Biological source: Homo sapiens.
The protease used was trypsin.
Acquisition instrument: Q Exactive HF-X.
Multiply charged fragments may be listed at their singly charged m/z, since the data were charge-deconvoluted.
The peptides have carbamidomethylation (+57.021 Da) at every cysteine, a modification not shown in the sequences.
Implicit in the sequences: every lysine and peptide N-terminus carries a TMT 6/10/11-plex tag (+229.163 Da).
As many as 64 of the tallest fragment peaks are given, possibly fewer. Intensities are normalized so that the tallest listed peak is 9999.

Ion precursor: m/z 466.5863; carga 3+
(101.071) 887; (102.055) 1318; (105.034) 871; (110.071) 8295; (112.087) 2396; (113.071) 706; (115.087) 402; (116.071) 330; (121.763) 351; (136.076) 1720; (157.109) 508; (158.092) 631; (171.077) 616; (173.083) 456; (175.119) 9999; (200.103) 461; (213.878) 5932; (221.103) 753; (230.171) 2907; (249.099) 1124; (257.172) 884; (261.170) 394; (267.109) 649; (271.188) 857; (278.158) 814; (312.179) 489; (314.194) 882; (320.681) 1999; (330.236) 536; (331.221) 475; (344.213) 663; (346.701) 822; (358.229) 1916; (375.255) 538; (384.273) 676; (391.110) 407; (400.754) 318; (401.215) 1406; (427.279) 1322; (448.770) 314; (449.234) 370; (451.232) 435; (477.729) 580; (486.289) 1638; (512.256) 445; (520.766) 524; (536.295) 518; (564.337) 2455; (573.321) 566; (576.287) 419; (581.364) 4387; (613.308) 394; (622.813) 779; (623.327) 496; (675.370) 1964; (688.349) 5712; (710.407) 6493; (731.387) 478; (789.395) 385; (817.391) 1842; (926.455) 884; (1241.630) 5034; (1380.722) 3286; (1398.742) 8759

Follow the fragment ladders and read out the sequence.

The 3+ precursor at m/z 466.5863 corresponds to a neutral mass of 1396.737 Da.

y series from the C-terminal end, starting value H2O + H+ (19.018):
y1 175.119: +156.101 = R
y2 331.221: +156.102 = R
y4 581.364: +250.143 = perhaps H + L/I (order unknown)
y5 710.407: +129.043 = E
The last y ion falls 687.34 short of MH+, which corresponds to residues left unassigned

The b series goes from the N-terminus, and its starting value is a proton (1.007):
b1 358.229: +357.222 = Q with the terminal +229.16
b2 486.289: +128.060 = Q
b3 573.321: +87.032 = S
b4 688.349: +115.028 = maybe D
b5 817.391: +129.042 = E

Combined: QQS[115.028 Da]E[250.143 Da]RR. These steps give only the mass of each gap.

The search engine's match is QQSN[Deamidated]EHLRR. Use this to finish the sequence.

N[Deamidated] accounts for the 115.028 gap (calc. 115.027).
HL accounts for the 250.143 gap (calc. 250.143).
Whole peptide: calculated 1396.737 Da, measured 1396.737.

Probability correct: 99%
Identified fragments:
y_1 175.12
immonium H 110.07
y_5 710.41
b_4 688.35
y_4 581.36
intact tag 230.17
y_4-17 564.34
immonium R-17 112.09
b_1 358.23
b_5 817.39
b_2 486.29
y_3-17 427.28
immonium E 102.06
internal EH-18 249.10
immonium Q 101.07
y_2-17 314.19
y_5-18^2+ 346.70
internal EH 267.11
y_1-17 158.09
b_6^2+ 477.73
b_3 573.32
a_1 330.24
y_8^2+ 520.77
internal EHLR 536.30
y_1-18 157.11
y_2 331.22
y_8-17^2+ 512.26
a_5 789.40